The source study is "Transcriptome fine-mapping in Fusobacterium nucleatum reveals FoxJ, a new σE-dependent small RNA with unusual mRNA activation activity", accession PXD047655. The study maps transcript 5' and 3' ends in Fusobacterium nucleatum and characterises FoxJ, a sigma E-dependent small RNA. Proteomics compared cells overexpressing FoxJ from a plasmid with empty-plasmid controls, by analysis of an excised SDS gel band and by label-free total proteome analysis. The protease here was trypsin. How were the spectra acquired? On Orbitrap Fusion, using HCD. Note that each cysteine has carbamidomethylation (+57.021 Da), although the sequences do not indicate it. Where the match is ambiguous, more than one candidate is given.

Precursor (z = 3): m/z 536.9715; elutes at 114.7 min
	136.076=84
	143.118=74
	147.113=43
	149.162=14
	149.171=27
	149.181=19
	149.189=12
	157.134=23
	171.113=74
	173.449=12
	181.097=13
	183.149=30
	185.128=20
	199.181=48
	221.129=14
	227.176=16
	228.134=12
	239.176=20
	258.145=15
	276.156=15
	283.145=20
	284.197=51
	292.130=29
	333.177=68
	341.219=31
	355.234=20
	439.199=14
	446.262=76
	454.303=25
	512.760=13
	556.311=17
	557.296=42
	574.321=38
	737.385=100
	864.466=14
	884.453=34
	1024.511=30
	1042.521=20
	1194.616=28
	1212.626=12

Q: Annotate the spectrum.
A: 147.11: y1, 276.16: y2, 333.18: y3, 446.26: y4, 574.32: y5, 737.39: y6, 884.45: y7, 1042.52: y9, 1212.63: y11, 171.11: b2, 284.20: b3, 454.30: b5, 258.15: y2-H2O, 556.31: y5-H2O, 557.30: y5-NH3, 1024.51: y9-H2O, 512.76: y9-H2O^2, 1194.62: y11-H2O, 143.12: a2, 157.13: int AI-CO, 185.13: int AI, 199.18: int II-CO, 227.18: int II, 228.13: int GLG, 292.13: int YQ, 341.22: int IGLG, 355.23: int AIIG, 439.20: int FYQ, 136.08: immonium Y

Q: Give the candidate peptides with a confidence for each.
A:
* VAIIGLGTFYQLGEK - 99%

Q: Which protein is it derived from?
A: 1-deoxy-D-xylulose-5-phosphate synthase (EII28_03345, A0A3P1VU44), residues 469 to 483 (not unique: other genes encoding it, 3).

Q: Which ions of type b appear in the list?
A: b2, b3 and b5.